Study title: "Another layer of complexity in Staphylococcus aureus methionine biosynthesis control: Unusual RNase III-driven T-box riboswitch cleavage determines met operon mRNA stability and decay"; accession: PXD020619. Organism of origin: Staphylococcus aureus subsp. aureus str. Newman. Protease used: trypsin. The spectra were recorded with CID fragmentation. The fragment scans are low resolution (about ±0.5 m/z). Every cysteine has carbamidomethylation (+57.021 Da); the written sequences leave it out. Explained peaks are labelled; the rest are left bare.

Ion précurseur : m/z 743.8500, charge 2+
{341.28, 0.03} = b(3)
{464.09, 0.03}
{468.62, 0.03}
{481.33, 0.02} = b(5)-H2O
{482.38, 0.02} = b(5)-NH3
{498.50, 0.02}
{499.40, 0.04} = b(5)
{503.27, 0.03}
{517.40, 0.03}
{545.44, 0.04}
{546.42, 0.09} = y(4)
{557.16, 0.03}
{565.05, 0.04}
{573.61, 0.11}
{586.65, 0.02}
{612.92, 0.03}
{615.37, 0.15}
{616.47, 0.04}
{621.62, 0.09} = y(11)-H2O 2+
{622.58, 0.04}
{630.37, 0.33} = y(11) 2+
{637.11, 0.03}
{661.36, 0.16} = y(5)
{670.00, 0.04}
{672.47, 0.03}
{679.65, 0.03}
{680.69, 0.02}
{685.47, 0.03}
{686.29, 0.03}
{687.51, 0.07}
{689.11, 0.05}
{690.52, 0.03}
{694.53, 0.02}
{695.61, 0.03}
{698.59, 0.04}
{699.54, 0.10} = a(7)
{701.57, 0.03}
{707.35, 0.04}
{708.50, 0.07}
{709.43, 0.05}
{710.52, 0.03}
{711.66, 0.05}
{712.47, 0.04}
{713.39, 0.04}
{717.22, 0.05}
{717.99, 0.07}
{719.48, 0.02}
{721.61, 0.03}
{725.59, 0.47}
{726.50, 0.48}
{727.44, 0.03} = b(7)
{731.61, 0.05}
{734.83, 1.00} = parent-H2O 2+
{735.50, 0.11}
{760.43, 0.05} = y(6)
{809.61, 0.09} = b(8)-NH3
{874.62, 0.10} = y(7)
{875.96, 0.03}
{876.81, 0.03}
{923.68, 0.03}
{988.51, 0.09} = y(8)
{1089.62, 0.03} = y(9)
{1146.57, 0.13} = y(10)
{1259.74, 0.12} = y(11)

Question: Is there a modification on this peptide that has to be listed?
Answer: Yes, namely a heavy SILAC label on R13.

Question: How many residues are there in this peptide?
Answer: It has 13 residues.

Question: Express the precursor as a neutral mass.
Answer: Take the m/z, subtract 1.00728, multiply what remains by 2, and you get 1485.685 Da.

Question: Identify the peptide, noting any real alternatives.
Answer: QVIGTNNVDNCSR[Label:13C(6)15N(4)] 0.99

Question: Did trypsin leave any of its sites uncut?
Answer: No missed cleavages.

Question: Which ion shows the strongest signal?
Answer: Ion parent-H2O 2+ is the peak at m/z 734.83: the whole peptide after loss of water.